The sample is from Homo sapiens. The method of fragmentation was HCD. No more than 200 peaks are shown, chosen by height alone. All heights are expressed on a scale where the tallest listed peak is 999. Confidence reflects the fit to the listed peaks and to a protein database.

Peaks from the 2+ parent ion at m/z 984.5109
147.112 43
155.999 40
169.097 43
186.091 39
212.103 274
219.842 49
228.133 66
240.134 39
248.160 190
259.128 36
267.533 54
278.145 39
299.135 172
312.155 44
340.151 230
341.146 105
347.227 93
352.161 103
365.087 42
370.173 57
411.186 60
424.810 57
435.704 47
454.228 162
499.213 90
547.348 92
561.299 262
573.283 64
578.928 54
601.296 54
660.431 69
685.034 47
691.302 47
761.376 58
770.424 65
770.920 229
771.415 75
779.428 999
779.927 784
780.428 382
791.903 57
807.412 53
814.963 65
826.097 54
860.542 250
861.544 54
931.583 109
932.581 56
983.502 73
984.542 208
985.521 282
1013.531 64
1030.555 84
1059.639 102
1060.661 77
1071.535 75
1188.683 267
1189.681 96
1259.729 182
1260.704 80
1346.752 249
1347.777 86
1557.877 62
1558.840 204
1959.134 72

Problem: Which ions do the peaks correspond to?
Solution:
y1 147.112
y2 248.160
y3 347.227
y5 547.348
y6 660.431
y8 860.542
y9 931.583
y10 1059.639
y11 1188.683
y12 1259.729
y13 1346.752
y15(2+) 779.428
b3 340.151
b4 411.186
y15-H2O(2+) 770.424
y15-NH3(2+) 770.920
b7-H2O 691.302
a3 312.155
int AP 169.097
int PN 212.103
int PNS 299.135
int APNS 370.173
int PNSAE 499.213
y15-NH3(2+) M+1 771.415
y15(2+) M+1 779.927
y15(2+) M+2 780.428
y8 M+1 861.544
y9 M+1 932.581
y11 M+1 1189.681

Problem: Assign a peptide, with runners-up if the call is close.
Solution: [Gln->pyro-Glu]-QDLAPNSAEQASILSLVTK (strong)

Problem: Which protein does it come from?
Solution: Interleukin enhancer-binding factor 2 (ILF2, Q12905), residues 62 to 80.